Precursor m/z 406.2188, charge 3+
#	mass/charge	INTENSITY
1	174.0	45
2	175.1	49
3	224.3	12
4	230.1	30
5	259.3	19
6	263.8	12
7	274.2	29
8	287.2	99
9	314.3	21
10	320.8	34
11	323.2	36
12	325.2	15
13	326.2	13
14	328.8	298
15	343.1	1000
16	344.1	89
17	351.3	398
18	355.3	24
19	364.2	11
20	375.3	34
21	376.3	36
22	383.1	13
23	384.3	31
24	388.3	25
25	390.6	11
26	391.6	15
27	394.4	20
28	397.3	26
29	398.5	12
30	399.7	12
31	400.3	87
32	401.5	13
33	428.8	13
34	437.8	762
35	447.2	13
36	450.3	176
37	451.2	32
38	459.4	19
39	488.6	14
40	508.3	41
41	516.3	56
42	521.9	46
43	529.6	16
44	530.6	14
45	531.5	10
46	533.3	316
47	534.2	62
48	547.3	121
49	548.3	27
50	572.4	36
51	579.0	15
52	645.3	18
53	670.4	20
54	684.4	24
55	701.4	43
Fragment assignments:
175.1 y1
533.3 y4
384.3 y6^2
287.2 b1
450.3 b2
547.3 b3
684.4 b4
437.8 b5^2
521.9 b7^2
516.3 y4-NH3
343.1 b4^2 or y3
400.3 prec-H2O^3
451.2 b2+i
534.2 y4+i
548.3 b3+i
Proposed sequence: [TMT6plex]-GYPHW[Trp->Kynurenin]PAR, 90%
Order taken from the database: P6-A7

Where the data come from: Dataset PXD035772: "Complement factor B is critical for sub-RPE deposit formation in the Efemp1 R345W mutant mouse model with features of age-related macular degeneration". Derived from Mus musculus. The study tests whether alternative complement pathway factor B (Cfb) is needed for sub-RPE deposit formation in Efemp1 R345W knock-in mice, a model with features of age-related macular degeneration. Eye proteomes from aged mice of different genotypes were compared by TMT11 multiplexed quantitative proteomics. All runs are fractions of one pooled labelled sample. The proteins had been digested by trypsin. Instrument used: Orbitrap Fusion Lumos. Fragmentation used: CID. Fragments were measured at unit resolution, so match them within 0.5 m/z.